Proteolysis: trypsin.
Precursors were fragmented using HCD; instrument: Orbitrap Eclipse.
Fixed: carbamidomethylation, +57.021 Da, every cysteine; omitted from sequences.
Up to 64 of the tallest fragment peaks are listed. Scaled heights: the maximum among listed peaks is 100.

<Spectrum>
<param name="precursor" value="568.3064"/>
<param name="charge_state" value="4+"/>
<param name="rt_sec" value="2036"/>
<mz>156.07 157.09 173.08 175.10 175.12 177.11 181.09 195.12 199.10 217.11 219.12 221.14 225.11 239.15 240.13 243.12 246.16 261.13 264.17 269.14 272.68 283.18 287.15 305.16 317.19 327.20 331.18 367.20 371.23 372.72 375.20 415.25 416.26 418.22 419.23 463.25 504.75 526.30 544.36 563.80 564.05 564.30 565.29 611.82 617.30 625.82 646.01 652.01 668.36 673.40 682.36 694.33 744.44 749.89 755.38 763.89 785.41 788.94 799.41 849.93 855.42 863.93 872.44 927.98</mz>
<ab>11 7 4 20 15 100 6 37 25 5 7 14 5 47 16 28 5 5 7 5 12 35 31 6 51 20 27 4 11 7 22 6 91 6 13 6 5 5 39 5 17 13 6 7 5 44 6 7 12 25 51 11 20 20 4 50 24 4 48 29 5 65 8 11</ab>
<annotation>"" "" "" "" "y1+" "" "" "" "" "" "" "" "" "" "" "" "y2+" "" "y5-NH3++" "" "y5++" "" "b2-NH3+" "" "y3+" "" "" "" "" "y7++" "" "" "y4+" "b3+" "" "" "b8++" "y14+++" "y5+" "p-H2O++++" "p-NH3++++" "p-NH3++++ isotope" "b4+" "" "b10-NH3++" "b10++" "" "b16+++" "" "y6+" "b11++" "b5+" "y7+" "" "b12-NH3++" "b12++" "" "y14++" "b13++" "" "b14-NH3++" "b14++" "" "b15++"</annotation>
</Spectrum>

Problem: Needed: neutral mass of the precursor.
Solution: From (m/z − 1.00728) × 4 we get 2269.196 Da.

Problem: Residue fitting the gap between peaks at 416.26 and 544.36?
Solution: The gap comes to 128.10. The residue that fits is lysine (K), residue mass 128.09.

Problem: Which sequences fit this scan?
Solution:
1) RFNFETGRIELYAEKVAAR | confident

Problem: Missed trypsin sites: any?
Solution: 3 found, after R1, R8 and K15.

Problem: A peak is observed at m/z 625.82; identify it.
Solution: m/z 625.82 is identified as b10++, representing the first 10 residues (RFNFETGRIE), charge 2+.

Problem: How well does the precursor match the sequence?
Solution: With a calculated m/z of 568.3065, the error comes to -0.1 ppm.